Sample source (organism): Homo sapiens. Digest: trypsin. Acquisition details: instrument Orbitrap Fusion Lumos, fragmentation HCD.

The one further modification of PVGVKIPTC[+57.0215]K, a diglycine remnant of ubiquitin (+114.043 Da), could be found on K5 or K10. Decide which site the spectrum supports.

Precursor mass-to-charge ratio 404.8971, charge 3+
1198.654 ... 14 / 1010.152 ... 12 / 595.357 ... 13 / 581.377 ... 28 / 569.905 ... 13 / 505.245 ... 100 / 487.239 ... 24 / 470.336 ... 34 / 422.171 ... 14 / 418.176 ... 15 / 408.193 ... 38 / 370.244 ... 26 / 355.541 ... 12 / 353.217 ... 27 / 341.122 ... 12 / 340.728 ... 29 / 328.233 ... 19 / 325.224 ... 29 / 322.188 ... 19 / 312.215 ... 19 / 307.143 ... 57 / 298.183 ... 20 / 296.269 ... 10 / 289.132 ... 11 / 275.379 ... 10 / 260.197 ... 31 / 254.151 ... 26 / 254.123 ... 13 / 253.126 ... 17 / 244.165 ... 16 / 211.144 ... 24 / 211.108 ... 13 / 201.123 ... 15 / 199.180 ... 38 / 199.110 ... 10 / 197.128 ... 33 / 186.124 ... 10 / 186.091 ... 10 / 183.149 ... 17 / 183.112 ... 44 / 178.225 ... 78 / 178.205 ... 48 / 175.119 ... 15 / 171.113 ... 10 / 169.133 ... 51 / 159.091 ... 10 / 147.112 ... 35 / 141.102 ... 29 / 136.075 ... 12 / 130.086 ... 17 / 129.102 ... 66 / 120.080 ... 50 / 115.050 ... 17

Position of the modification: K5. Written out: PVGVK[+114.0429]IPTC[+57.0215]K. Checked against y2 at 307.143, y3 at 408.193 and y4 at 505.245: K5 fits, no fit for K10.

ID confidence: 99%
Ions assigned: y1-H2O (129.102); y1-NH3 (130.086); y1 (147.112); a2 (169.133); b2 (197.128); y4 2+ (253.126); b3 (254.151); y2-H2O (289.132); b5 2+ (298.183); y2 (307.143); a4 (325.224); b4 (353.217); y3 (408.193); y4-H2O (487.239); y4 (505.245); b5 (595.357)